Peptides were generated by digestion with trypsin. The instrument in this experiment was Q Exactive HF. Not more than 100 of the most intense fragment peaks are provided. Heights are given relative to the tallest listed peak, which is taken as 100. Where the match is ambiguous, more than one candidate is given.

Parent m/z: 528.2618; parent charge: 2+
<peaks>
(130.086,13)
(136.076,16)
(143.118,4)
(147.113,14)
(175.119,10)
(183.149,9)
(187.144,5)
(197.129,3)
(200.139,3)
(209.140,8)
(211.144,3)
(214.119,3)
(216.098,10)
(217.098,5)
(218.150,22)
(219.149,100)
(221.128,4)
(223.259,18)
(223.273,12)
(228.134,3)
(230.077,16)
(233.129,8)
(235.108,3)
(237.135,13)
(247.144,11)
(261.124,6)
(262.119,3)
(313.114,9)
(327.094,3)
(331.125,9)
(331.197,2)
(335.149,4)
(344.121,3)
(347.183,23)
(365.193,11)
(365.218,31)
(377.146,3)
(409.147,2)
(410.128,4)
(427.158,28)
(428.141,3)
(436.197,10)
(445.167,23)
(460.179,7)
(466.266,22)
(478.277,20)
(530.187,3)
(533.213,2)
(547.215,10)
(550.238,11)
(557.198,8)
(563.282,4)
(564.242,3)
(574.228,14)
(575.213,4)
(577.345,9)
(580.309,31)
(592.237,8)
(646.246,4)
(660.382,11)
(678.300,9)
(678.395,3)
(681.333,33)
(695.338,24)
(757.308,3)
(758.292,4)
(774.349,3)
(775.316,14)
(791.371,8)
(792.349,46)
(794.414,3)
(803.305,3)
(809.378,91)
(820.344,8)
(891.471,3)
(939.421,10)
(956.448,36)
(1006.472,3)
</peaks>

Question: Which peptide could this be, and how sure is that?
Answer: VFNDNTFAK 99%

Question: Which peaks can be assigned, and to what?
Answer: 147.113 is y1; 218.150 is y2; 365.218 is y3; 466.266 is y4; 580.309 is y5; 695.338 is y6; 809.378 is y7; 956.448 is y8; 247.144 is b2; 130.086 is y1-NH3; 200.139 is y2-H2O; 563.282 is y5-NH3; 791.371 is y7-H2O; 792.349 is y7-NH3; 939.421 is y8-NH3; 219.149 is a2; 216.098 is internal NT; 230.077 is internal ND; 262.119 is internal FN; 313.114 is internal DNT-H2O; 331.125 is internal DNT; 344.121 is internal NDN; 377.146 is internal FND; 445.167 is internal NDNT